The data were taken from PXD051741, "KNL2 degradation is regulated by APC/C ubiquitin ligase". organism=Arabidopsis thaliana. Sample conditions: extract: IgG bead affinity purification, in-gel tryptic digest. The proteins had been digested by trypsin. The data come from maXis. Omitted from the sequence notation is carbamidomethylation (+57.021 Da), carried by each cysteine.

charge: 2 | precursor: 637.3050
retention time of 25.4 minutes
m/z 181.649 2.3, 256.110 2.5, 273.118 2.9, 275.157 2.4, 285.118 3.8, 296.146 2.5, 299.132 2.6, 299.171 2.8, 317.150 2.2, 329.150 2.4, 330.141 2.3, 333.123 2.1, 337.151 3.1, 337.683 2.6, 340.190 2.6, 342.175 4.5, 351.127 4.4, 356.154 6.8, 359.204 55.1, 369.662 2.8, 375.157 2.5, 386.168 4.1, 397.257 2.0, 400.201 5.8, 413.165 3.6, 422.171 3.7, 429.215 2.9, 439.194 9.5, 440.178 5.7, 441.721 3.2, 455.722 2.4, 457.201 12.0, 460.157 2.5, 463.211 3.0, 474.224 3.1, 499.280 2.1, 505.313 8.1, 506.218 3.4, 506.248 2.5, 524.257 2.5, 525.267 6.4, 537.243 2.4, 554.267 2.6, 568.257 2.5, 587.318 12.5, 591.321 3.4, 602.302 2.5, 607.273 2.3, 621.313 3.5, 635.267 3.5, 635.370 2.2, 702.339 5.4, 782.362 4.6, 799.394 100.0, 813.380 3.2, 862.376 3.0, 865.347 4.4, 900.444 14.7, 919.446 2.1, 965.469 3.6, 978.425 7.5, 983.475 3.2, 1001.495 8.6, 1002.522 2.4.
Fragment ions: 359.204 y3 +PSR, 474.224 y4 +D, 587.318 y5 +L, 702.339 y6 +D, 799.394 y7 +P, 400.201 y7(2+), 900.444 y8 +T, 1001.495 y9 +T, 273.118 b3 +ASN, 342.175 y3-NH3, 441.721 y8-H2O(2+), 983.475 y9-H2O, 356.154 b4-H2O, 457.201 b5-H2O, 554.267 b6-H2O, 782.362 b8-H2O
Sequence: ASNTTPDLDPSR - 99%
Theoretical neutral mass: 1272.5946 Da
Bonds covered: 7 of 11
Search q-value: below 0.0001
Order not fixed by the main ion series: A1-N3, P10-R12